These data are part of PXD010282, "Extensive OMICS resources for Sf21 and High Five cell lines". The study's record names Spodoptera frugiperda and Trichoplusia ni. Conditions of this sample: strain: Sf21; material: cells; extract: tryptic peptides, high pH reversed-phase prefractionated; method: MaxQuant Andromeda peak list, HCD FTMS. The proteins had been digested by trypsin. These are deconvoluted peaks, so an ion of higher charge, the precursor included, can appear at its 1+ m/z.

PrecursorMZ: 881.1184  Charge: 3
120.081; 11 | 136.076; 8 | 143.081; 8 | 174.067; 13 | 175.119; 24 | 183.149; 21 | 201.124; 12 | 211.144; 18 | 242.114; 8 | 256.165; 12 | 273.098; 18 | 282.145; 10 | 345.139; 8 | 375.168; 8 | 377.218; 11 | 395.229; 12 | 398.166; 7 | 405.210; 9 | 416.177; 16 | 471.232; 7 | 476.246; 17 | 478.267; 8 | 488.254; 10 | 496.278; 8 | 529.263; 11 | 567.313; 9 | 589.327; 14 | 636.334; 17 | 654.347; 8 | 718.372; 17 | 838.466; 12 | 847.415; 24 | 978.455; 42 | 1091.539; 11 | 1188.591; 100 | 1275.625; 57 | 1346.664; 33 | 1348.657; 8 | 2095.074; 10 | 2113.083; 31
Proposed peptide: AAISDAPPSITASLASPIMEEIATER
Probability correct: 99%
Other contenders: none
Molecular formula: C113H189N29O41S | Precursor mass error: +0.7 ppm | Share of listed intensity explained: 74% | Observed mass: 2640.333 Da | Order taken from the database: S4-A6, P7-L14, T24-E25
Matched peaks:
175.119 → y1+
405.210 → y3+
476.246 → y4+
589.327 → y5+
718.372 → y6+
847.415 → y7+
978.455 → y8+
1091.539 → y9+
1188.591 → y10+
1275.625 → y11+
1346.664 → y12+
2113.083 → y20+
143.081 → b2+
256.165 → b3+
529.263 → b6+
2095.074 → y20-H2O+
183.149 → internal-PI-CO
201.124 → internal-IS
211.144 → internal-PI
282.145 → internal-PPS
395.229 → internal-PPSI
496.278 → internal-PPSIT
567.313 → internal-PPSITA